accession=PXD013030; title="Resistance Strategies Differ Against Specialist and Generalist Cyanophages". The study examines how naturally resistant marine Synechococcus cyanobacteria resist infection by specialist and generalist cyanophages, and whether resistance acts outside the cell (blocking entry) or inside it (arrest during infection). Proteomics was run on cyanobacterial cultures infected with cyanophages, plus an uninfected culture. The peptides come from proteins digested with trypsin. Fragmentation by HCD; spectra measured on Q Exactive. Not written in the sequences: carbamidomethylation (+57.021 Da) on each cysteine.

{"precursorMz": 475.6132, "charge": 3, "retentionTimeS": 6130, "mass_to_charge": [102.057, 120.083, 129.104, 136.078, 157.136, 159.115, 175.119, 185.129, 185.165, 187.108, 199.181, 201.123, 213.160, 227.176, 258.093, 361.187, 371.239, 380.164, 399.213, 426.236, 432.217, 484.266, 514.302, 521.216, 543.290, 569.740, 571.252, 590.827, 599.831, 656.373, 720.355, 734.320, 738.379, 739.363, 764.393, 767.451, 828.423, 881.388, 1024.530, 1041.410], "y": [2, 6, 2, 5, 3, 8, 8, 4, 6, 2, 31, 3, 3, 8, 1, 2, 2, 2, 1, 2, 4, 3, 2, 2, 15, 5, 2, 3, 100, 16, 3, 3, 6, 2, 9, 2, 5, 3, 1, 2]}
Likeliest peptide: LILTRPAVEAGER
Estimated confidence: confident, 99%
Other contenders: none
Elemental formula: C62H109N19O19
Monoisotopic mass: 1423.8147 Da
Precursor error: +2.1 ppm
Measured neutral mass: 1423.818 Da
Order not shown by the fragments: T4-R5, P6-E9, G11-E12
Assigned peaks: 175.12 y1 | 199.18 a2 | 227.18 b2 | 361.19 y3 | 371.24 int(LTR) | 432.22 y4 | 543.29 y10^2 | 590.83 y11-H2O^2 | 599.83 y11^2 | 656.37 y12^2 | 828.42 y8